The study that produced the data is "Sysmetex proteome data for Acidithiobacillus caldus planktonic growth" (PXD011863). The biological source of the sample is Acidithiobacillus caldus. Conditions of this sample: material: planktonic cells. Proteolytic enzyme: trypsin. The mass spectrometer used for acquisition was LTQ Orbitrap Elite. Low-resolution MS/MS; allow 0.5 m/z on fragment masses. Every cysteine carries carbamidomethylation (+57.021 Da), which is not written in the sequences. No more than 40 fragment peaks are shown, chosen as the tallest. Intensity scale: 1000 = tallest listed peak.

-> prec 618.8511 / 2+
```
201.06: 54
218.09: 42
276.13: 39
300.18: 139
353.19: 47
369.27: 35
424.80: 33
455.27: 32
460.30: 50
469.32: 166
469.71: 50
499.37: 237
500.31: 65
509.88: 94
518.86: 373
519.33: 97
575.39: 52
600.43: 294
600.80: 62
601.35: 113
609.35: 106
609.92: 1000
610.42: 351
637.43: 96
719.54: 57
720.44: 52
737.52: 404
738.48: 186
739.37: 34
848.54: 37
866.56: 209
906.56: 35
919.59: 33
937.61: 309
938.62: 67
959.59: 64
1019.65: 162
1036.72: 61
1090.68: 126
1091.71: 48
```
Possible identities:
- SLVAEHTPALAK 0.99
Matched intensity: 82% | Backbone bonds with an ion: 10 of 11 | Organism: Acidithiobacillus caldus | Order taken from the database: P8-A9
Interpreted peaks: y2 218.09, y5 499.37, y6 600.43, y7 737.52, y7^2+ 369.27, y8 866.56, y9 937.61, y9^2+ 469.32, y10 1036.72, y10^2+ 518.86, y11^2+ 575.39, b3 300.18, b5 500.31, b6 637.43, b7 738.48, b9 906.56, b10 1019.65, b11 1090.68, y7-18 719.54, y8-18 848.54, y8-18^2+ 424.80, y9-18 919.59, y9-18^2+ 460.30, y10-18^2+ 509.88, b4-18 353.19, parent-18^2+ 609.92, b7 iso1 739.37, y9 iso1 938.62, b11 iso1 1091.71